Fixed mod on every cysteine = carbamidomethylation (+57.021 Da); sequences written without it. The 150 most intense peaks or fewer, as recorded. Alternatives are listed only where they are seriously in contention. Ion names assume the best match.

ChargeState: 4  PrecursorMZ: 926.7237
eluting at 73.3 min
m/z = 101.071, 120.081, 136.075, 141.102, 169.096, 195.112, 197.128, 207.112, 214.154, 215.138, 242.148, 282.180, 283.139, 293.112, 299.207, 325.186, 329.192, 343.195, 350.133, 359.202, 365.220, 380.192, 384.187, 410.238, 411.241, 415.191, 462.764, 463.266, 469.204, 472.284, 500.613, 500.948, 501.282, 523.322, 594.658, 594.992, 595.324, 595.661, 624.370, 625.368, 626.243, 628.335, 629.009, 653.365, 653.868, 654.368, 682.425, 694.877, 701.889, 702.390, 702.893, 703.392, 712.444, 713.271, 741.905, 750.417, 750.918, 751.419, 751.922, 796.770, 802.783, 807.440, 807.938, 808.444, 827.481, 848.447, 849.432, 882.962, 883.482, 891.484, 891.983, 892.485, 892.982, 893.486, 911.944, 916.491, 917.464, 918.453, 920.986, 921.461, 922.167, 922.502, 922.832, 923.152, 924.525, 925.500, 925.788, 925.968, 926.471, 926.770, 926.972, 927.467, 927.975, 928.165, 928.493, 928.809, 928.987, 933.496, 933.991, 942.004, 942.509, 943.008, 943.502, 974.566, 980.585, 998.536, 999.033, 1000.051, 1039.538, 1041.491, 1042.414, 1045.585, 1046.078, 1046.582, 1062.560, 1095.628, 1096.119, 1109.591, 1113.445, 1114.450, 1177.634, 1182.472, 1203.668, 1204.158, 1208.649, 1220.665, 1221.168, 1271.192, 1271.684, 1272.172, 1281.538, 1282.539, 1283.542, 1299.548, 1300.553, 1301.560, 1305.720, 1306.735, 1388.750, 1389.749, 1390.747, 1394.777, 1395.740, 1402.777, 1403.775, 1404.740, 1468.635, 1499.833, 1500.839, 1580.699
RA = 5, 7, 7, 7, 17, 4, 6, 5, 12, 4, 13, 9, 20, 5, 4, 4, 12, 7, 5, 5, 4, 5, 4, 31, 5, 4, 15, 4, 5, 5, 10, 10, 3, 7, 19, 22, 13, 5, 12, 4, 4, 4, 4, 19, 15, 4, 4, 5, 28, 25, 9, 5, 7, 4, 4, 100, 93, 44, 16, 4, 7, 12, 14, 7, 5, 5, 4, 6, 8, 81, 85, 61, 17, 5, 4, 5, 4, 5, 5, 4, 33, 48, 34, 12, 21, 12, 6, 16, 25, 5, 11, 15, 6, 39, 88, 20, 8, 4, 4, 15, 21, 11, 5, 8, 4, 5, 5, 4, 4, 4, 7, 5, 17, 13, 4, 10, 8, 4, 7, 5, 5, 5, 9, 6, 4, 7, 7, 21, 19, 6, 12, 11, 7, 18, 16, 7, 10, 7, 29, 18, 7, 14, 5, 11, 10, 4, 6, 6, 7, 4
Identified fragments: 329.192 (y3) | 682.425 (y6) | 1208.649 (y11) | 1305.720 (y12) | 653.365 (y12++) | 1402.777 (y13) | 701.889 (y13++) | 1499.833 (y14) | 750.417 (y14++) | 500.613 (y14+++) | 807.440 (y15++) | 891.484 (y17++) | 594.658 (y17+++) | 942.004 (y18++) | 628.335 (y18+++) | 998.536 (y19++) | 1062.560 (y20++) | 293.112 (b2) | 350.133 (b3) | 626.243 (b5) | 713.271 (b6) | 1042.414 (b9) | 1113.445 (b10) | 1299.548 (b12) | 1580.699 (b15) | 741.905 (y14-NH3++) | 882.962 (y17-NH3++) | 933.496 (y18-NH3++) | 1388.750 (y27-NH3++) | 1182.472 (b11-H2O) | 1281.538 (b12-H2O) | 141.102 (PA-CO internal) | 169.096 (PA internal) | 195.112 (PP internal) | 197.128 (VP internal) | 214.154 (LQ-CO internal) | 215.138 (LT internal) | 242.148 (LQ internal) | 282.180 (PAL internal) | 283.139 (PAN internal) | 325.186 (QLT-H2O internal) | 343.195 (QLT internal) | 380.192 (PANP internal) | 384.187 (TPAN internal) | 410.238 (PALQ internal) | 523.322 (PALQL internal) | 624.370 (PALQLT internal) | 101.071 (immonium Q) | 120.081 (immonium F) | 136.075 (immonium Y) | 411.241 (PALQ internal iso1) | 500.948 (y14+++ iso1) | 501.282 (y14+++ iso2) | 594.992 (y17+++ iso1) | 595.324 (y17+++ iso2) | 595.661 (y17+++ iso3) | 625.368 (PALQLT internal iso1) | 653.868 (y12++ iso1) | 654.368 (y12++ iso2) | 702.390 (y13++ iso1) | 702.893 (y13++ iso2) | 703.392 (y13++ iso3) | 750.918 (y14++ iso1) | 751.419 (y14++ iso2) | 751.922 (y14++ iso3) | 807.938 (y15++ iso1) | 808.444 (y15++ iso2) | 891.983 (y17++ iso1) | 892.485 (y17++ iso2) | 892.982 (y17++ iso3) | 933.991 (y18-NH3++ iso1) | 942.509 (y18++ iso1) | 943.008 (y18++ iso2) | 943.502 (y18++ iso3) | 999.033 (y19++ iso1) | 1114.450 (b10 iso1) | 1282.539 (b12-H2O iso1) | 1283.542 (b12-H2O iso2) | 1300.553 (b12 iso1) | 1301.560 (b12 iso2) | 1306.735 (y12 iso1) | 1403.775 (y13 iso1) | 1500.839 (y14 iso1)
Interpretation: YEGFESPTMASVPALQLTPANPPPPEVSNPKKPGR (0.99)
PTMs: none
Theoretical neutral mass: 3702.8716 Da
Precursor error: -1.6 ppm
Explained intensity: 62%
Source protein: Bromodomain-containing protein 2 (BRD2, P25440)
Position in protein: 40-74
Species: Homo sapiens
Neutral mass: 3702.866 Da

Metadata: organism=Homo sapiens. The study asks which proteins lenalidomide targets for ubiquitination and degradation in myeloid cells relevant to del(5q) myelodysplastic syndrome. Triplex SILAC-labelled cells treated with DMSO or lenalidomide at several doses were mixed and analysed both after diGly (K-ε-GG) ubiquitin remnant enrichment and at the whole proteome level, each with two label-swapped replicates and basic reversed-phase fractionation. The fragmentation method was HCD.